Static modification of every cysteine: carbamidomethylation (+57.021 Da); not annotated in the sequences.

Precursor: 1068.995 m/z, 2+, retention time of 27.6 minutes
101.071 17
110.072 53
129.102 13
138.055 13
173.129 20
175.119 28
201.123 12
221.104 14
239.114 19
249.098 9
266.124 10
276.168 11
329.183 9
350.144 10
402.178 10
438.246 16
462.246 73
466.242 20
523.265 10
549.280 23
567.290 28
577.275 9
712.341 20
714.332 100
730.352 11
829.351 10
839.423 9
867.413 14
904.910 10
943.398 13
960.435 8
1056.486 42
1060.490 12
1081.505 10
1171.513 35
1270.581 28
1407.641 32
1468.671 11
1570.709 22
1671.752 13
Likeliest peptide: SIQHTYHVDINDHDWTR
Match probability: 99%
Calculated mass: 2135.9773 Da; Share of listed intensity explained: 91%; Bond coverage: 15 of 16; Organism: Homo sapiens; Order not shown by the fragments: S1-I2
What each peak is: 714.332 y5 | 462.246 y3 | 110.072 immonium H | 1056.486 y8 | 1171.513 y9 | 1407.641 y11 | 1270.581 y10 | 567.290 b5 | 175.119 y1 | 549.280 b5-H2O | 1570.709 y12 | 173.129 a2 | 712.341 b12 2+ | 466.242 b4 | 239.114 internal HT | 101.071 immonium Q | 438.246 a4 | 867.413 b7 | 221.104 internal HT-H2O | 943.398 y7 | 1671.752 y13 | 1060.490 precursor-NH3 2+ | 201.123 b2 | 276.168 y2 | 730.352 b6 | 402.178 internal HTY | 829.351 y6 | 904.910 y14 2+ | 1081.505 b9 | 266.124 internal QH | 329.183 b3 | 577.275 y4 | 960.435 y15-NH3 2+

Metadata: Sample: Homo sapiens. Sample conditions: material: ejaculated spermatozoa. Fragmented using HCD.